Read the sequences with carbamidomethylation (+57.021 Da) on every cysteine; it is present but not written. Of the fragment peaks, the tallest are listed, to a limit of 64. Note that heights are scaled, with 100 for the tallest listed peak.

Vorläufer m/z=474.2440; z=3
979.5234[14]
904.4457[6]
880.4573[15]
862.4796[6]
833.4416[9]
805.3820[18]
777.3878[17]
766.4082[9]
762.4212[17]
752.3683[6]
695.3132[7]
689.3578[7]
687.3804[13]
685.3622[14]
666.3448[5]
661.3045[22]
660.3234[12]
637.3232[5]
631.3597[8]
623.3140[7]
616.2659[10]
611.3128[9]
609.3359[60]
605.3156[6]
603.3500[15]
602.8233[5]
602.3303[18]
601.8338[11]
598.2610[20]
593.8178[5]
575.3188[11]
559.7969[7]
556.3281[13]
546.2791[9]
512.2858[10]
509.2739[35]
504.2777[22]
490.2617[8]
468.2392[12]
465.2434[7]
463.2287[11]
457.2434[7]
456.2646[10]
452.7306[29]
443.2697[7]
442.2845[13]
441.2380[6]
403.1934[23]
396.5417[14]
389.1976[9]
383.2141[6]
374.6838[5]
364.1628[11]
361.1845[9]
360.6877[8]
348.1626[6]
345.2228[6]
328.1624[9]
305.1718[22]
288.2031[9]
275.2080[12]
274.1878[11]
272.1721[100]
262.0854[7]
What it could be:
- EKDWGPVPHEVK (prob. 0.90)
PTMs: none
Molecular formula: C65H97N17O19
Calculated mass: 1419.7147 Da
Precursor error: -3.2 ppm
Matched intensity: 17%
Cleavages seen: 3 of 11
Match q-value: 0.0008
Protein match: tRNA-2-methylthio-N(6)-dimethylallyladenosine synthase (miaB, Q1D5V7)
Position in protein: 344-355
Taxon: Myxococcus xanthus
Measured neutral mass: 1419.710 Da
Order not shown by the fragments: E1-W4, G5-V7, H9-K12
Peak identities:
512.2858 y4
609.3359 y5
305.1718 y5++
862.4796 y8
598.2610 b5-H2O
695.3132 b6-H2O
348.1626 b6-H2O++
468.2392 prec-H2O+++

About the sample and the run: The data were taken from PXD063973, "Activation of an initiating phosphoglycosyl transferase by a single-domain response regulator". Material from Myxococcus xanthus DK 1622 was analysed. Recorded for this sample: strain: DK1622 background; material: cells. The peptides result from digestion with trypsin. Instrument and fragmentation method: Orbitrap Exploris 480, HCD.